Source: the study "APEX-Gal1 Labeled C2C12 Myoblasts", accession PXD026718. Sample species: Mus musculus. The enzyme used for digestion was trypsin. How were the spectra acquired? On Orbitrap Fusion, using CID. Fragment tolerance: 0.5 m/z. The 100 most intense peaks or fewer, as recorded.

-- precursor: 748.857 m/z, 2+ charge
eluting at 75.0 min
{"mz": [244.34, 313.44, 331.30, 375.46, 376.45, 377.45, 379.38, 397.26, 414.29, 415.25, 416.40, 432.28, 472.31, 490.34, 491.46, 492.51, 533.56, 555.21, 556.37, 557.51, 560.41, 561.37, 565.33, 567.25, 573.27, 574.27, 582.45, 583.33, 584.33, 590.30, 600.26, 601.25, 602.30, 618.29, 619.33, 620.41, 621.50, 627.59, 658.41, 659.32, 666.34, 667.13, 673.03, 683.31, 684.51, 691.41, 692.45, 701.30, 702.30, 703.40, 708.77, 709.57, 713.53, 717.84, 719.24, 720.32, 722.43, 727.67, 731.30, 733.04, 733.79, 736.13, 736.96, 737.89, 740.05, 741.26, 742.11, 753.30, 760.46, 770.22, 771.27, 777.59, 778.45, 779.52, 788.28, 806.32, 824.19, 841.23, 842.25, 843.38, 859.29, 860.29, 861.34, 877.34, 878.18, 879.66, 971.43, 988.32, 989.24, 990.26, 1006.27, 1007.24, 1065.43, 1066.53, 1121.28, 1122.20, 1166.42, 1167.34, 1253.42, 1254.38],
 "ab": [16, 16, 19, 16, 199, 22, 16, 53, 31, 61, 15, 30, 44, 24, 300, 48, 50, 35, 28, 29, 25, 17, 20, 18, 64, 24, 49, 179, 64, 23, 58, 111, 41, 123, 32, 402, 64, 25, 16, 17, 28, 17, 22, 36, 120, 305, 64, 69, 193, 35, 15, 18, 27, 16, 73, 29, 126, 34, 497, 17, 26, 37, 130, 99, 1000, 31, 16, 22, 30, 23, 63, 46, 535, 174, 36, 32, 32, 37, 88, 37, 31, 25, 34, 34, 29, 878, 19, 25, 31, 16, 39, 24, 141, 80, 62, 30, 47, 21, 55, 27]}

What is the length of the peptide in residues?
It contains 11 residues.

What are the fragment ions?
376.45 [y1]; 377.45 [y1+i]; 414.29 [b4-H2O]; 415.25 [b4-NH3]; 416.40 [b4-NH3+i]; 432.28 [b4]; 491.46 [y2]; 492.51 [y2+i]; 600.26 [b5-H2O]; 601.25 [b5-NH3]; 618.29 [b5]; 619.33 [b5+i]; 620.41 [y3]; 621.50 [y3+i]; 691.41 [y4]; 692.45 [y4+i]; 701.30 [b6-H2O]; 702.30 [b6-NH3]; 703.40 [b6-NH3+i]; 719.24 [b6]; 720.32 [b6+i]; 740.05 [p-H2O^2]; 760.46 [y5-H2O]; 778.45 [y5]; 779.52 [y5+i]; 788.28 [b7-H2O]; 806.32 [b7]; 877.34 [b8]; 879.66 [y6]; 1065.43 [y7]; 1066.53 [y7+i]

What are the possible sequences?
QDSTWTSAEDK[+229.1629]
Confidence: 99%